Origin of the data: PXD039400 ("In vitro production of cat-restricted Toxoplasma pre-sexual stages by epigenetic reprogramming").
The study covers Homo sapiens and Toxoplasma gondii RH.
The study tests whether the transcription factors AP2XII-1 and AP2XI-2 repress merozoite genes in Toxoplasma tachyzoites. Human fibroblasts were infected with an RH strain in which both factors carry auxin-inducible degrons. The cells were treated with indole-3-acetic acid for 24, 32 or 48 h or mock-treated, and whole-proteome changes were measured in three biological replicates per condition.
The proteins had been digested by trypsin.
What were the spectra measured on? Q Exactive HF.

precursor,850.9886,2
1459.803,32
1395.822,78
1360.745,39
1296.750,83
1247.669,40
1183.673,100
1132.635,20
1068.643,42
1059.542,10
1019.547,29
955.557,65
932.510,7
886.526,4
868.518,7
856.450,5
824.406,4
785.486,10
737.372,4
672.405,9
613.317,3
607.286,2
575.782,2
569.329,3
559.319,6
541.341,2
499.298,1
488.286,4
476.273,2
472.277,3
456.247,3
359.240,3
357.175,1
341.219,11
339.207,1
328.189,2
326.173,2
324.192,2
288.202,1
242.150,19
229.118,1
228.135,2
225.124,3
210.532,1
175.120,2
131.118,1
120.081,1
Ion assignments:
1183.673 y11-CH4SO
1296.750 y12-CH4SO
1395.822 y13-CH4SO
955.557 y9-CH4SO
1068.643 y10-CH4SO
1247.669 y11
1360.745 y12
1459.803 y13
1019.547 y9
1132.635 y10
242.150 b2
341.219 b3
785.486 y7
672.405 y6
932.510 y8
559.319 y5
488.286 y4
569.329 b5
359.240 y3
456.247 int. QVID
225.124 b2-NH3
175.120 y1
324.192 b3-NH3
328.189 int. VID
288.202 y2
Top hit: IQVIDISM(+15.99)ILAEAIR, confident, 99%
Mods: oxidation on M8; Mass error: +4.9 ppm; Matched intensity: 91%; Cleavages seen: 13 of 14; Precursor neutral mass: 1699.963 Da; Residues whose order the peaks leave open: I1-Q2